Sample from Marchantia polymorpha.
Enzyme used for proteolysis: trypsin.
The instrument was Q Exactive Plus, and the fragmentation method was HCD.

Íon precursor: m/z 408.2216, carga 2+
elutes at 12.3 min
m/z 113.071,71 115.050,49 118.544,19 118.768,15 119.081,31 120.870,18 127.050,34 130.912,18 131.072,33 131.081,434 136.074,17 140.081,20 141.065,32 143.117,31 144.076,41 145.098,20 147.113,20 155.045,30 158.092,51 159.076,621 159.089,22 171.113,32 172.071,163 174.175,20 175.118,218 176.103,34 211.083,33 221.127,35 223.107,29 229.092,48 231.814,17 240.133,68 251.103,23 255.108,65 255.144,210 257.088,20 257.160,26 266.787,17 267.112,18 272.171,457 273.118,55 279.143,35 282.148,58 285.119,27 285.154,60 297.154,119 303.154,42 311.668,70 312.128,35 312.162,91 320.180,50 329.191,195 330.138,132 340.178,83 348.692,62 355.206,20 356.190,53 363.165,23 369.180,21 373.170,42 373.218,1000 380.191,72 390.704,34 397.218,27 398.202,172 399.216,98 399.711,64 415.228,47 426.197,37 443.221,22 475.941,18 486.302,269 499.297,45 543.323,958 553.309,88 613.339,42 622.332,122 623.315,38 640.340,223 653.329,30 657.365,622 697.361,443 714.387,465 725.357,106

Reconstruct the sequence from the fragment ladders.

The precursor ion at m/z 408.2216 carries charge 2+, so its neutral mass is 814.429 Da.

The y-ion series, read from the C-terminus, with a start of 19.018 (water plus a proton):
y1 175.118: +156.100 = R
y2 272.171: +97.053 = P
y3 373.218: +101.047 = T
y4 486.302: +113.084 = L/I
y5 543.323: +57.021 = G
y6 657.365: +114.042 = N
y7 714.387: +57.022 = G
From the last y ion to the intact peptide (MH+): 101.05 = T

b ions, from the N-terminus, starting at a proton (1.007):
b2 159.076: +158.069 = tentatively A + S, or G + T, order unknown
b3 273.118: +114.042 = N
b4 330.138: +57.020 = G
b5 443.221: +113.083 = L/I
Interval from the last b ion to the full peptide (MH+ less H2O): 354.20 = an unresolved gap

For the matched peptide, TGNGITPR, the calculated mass is 814.430 Da. The mass differences alone cannot distinguish L from I.

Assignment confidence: 0.99
Interpreted peaks: 373.218 is y3+; 543.323 is y5+; 657.365 is y6+; 159.076 is b2+; 714.387 is y7+; 272.171 is y2+; 697.361 is y7-NH3+; 131.081 is a2+; 486.302 is y4+; 640.340 is y6-NH3+; 175.118 is y1+; 255.144 is y2-NH3+; 172.071 is internal GN; 330.138 is b4+; 399.216 is parent-H2O++; 255.108 is b3-H2O+; 399.711 is parent-NH3++; 348.692 is y7-H2O++; 285.154 is internal NGI; 273.118 is b3+; 356.190 is y3-NH3+; 158.092 is y1-NH3+; 320.180 is y6-H2O++; 229.092 is internal GNG; 415.228 is a5+; 144.076 is internal GN-CO; 623.315 is b7-H2O+; 426.197 is b5-NH3+; 312.128 is b4-H2O+; 141.065 is b2-H2O+; 171.113 is internal GI; 143.117 is internal GI-CO; 443.221 is b5+; 355.206 is y3-H2O+